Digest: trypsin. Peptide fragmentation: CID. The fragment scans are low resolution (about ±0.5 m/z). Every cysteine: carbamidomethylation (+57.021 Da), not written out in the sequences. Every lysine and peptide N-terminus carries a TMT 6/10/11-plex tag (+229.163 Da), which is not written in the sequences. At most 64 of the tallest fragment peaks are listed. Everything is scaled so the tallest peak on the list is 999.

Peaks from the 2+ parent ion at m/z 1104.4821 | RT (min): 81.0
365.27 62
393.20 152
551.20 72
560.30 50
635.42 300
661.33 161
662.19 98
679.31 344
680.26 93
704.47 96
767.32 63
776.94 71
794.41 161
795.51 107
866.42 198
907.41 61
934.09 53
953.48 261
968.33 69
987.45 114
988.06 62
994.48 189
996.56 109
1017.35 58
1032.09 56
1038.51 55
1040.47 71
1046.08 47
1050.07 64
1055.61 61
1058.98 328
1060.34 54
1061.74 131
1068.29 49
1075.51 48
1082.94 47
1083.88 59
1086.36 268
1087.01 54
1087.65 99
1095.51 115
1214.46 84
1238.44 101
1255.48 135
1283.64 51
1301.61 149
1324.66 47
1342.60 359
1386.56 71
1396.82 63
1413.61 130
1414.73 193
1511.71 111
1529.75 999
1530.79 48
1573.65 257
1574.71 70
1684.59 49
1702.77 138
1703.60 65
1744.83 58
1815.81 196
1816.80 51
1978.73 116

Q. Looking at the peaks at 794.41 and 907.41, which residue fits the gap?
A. The spacing comes out at 113.00. That corresponds to leucine or isoleucine (L/I), residue mass 113.08.

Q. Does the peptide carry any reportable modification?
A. No modification to report.

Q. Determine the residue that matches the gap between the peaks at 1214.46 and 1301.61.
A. It works out to 87.15, which fits serine (S) (residue mass 87.03).

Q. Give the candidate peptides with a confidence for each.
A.
* YLECASCTSLDQSCER - high

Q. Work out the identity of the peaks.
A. a1 = 365.27, b1 = 393.20, y4 = 551.20, b3 = 635.42, y5-18 = 661.33, y5 = 679.31, y5 13C = 680.26, a4 = 767.32, y6 = 794.41, b5 = 866.42, y7 = 907.41, b6 = 953.48, y8 = 994.48, y9 or b7-18 = 1095.51, b8 = 1214.46, y10-17 = 1238.44, y10 = 1255.48, b9-18 = 1283.64, b9 = 1301.61, y11-18 = 1324.66, y11 = 1342.60, b10-18 = 1396.82, y12 = 1413.61, b10 = 1414.73, b11-18 = 1511.71, b11 = 1529.75, b11 13C = 1530.79, y13 = 1573.65, y13 13C = 1574.71, y14-18 = 1684.59, y14 = 1702.77, y14 13C = 1703.60, b13 = 1744.83, y15 = 1815.81, y15 13C = 1816.80

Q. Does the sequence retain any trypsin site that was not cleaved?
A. There are none.

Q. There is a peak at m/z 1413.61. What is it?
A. The signal at m/z 1413.61 corresponds to y12, namely the last 12 residues (ASCTSLDQSCER), charge 1+.